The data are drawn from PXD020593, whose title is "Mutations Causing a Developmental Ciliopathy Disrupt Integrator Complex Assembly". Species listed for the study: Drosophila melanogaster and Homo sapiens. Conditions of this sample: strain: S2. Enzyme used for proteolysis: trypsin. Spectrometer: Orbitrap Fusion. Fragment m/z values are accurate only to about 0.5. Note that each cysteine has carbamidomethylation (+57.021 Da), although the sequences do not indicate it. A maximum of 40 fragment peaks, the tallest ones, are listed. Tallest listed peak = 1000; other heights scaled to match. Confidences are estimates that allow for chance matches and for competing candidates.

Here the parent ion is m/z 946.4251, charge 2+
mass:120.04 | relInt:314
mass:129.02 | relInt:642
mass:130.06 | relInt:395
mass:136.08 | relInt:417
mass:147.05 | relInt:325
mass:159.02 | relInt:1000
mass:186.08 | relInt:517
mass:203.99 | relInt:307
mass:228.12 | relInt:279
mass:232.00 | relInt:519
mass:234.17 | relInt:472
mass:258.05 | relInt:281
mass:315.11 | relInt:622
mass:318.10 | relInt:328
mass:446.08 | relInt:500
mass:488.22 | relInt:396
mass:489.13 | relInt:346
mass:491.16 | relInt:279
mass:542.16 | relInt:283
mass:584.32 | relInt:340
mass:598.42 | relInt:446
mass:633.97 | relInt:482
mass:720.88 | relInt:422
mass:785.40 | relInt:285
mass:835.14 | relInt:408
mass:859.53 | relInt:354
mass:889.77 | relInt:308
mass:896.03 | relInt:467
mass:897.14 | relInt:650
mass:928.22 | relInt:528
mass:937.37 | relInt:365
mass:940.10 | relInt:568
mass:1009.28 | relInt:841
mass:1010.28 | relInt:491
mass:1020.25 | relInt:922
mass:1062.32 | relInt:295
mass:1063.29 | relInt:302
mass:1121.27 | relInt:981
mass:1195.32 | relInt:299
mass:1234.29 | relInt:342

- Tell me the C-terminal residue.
  Lysine [K].

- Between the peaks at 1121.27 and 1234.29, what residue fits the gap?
  The distance between the peaks is 113.02, which fits the residue mass of leucine or isoleucine (L/I), 113.08.

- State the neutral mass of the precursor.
  The neutral mass is 1890.836 Da, from (m/z − 1.00728) × 2.

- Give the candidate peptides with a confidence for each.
  - NAEMLVITPCDEENEK - near certain, 99%

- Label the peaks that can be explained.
  129.02 = y1-H2O; 147.05 = y1; 186.08 = b2; 258.05 = y2-H2O; 315.11 = b3; 446.08 = b4; 542.16 = b5-NH3; 937.37 = parent-H2O²⁺; 1020.25 = y8; 1121.27 = y9; 1234.29 = y10

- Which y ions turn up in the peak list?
  y1, y8, y9 and y10.

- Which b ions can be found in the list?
  b2, b3 and b4.

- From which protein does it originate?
  RNA helicase (fs(1)Yb, A0A075BHV8, Drosophila melanogaster), residues 142 to 157; number of other genes with the same peptide: 1.